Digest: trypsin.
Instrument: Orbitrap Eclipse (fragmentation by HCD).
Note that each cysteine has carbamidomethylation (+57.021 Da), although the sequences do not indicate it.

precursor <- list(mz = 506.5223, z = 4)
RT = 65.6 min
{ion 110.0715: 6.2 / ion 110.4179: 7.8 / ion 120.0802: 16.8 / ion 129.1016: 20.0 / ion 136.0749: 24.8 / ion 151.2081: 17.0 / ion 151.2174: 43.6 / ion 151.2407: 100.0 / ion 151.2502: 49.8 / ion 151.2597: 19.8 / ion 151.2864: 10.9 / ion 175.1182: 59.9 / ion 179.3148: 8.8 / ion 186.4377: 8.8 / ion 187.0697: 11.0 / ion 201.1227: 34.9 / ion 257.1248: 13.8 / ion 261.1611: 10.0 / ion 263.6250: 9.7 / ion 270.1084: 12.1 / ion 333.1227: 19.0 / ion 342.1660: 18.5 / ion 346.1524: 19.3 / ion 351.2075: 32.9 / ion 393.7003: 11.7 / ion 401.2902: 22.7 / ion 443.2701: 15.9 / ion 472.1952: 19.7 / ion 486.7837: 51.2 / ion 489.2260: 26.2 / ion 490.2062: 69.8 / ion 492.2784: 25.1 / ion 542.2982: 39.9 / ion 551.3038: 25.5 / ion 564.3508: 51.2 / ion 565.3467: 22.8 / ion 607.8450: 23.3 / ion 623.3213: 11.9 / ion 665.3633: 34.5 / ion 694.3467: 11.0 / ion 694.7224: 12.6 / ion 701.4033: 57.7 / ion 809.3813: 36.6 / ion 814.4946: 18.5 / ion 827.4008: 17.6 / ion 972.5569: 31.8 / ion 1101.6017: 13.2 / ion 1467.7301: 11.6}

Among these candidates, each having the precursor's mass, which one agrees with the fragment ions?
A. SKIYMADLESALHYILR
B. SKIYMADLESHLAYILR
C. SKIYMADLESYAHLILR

A: SKIYMADLESALHYILR.

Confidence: near certain
Annotated peaks:
ion	m/z
Imm-H	110.0715
Imm-Y	136.0749
y1	175.1182
internal AD	187.0697
y5^2	351.2075
y3	401.2902
y7^2	443.2701
y8^2	486.7837
b4	492.2784
y9-18^2	542.2982
y9^2	551.3038
y4	564.3508
y10^2	607.8450
b5	623.3213
y11^2	665.3633
b6	694.3467
y5	701.4033
b7	809.3813
y6	814.4946
y8	972.5569
y9	1101.6017